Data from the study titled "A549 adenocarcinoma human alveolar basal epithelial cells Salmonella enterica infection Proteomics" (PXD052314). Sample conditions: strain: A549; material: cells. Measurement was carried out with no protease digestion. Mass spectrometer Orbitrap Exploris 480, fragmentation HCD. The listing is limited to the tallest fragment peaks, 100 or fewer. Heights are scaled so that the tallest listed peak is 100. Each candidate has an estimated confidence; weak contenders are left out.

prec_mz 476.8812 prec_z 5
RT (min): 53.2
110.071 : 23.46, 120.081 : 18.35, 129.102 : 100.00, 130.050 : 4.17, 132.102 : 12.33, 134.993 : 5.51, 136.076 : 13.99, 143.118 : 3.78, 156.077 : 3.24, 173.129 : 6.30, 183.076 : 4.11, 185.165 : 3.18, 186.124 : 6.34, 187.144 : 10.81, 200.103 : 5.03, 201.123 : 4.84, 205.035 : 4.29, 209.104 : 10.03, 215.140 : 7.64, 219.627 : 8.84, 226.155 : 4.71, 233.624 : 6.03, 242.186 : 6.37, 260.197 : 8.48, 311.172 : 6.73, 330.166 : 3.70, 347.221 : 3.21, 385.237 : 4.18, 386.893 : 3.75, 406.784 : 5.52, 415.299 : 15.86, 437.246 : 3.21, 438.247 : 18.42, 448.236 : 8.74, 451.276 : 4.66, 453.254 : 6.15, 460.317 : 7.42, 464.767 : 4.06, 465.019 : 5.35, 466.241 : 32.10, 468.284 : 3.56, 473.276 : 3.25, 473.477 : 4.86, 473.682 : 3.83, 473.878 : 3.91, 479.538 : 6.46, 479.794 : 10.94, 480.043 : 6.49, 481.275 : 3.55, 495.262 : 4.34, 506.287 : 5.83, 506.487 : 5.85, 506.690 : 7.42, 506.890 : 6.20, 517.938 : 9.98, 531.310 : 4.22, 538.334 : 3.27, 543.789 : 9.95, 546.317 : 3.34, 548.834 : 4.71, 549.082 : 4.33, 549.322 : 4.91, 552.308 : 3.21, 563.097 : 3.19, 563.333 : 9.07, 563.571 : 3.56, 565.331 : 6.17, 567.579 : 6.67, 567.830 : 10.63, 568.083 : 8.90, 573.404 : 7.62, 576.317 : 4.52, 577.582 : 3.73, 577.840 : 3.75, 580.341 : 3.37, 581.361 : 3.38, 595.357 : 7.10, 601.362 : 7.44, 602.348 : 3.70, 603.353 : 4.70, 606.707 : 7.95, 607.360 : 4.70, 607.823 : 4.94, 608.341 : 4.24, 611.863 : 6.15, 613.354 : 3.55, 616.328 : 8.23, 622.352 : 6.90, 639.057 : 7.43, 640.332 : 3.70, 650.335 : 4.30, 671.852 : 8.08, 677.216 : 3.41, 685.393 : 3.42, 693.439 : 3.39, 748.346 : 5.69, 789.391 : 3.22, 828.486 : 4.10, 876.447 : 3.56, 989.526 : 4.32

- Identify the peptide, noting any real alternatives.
  (+42.01)-SKAHPPELKKFMDKKLSLKL - 0.99

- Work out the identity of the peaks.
  110.071: Imm-H
120.081: Imm-F
130.050: b1
132.102: y1
187.144: y3^2+
233.624: b4^2+
242.186: y2-H2O
260.197: y2
311.172: b3-H2O
386.893: b10^3+
406.784: y7-NH3^2+
415.299: y7^2+
438.247: a4
448.236: b4-H2O
460.317: y4
466.241: b4
468.284: int PELK
473.276: prec-H2O^5+
473.477: prec-NH3^5+
473.682: prec-NH3^5+ isotope
473.878: prec-NH3^5+ 2nd isotope
517.938: b13^3+
538.334: y9^2+
565.331: int PPELK
573.404: y5
603.353: y10-NH3^2+
606.707: y15^3+
611.863: y10^2+
639.057: y16^3+
789.391: b7

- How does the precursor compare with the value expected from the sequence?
  The computed m/z is 476.8815; the error is therefore -0.7 ppm.

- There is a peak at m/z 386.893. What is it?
  At m/z 386.893 the ion is b10^3+, which denotes the first 10 residues (SKAHPPELKK), charge 3+.

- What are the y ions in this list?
  y1, y2, y3, y4, y5, y7, y9, y10, y15 and y16.

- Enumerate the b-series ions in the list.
  b1, b4, b7, b10 and b13.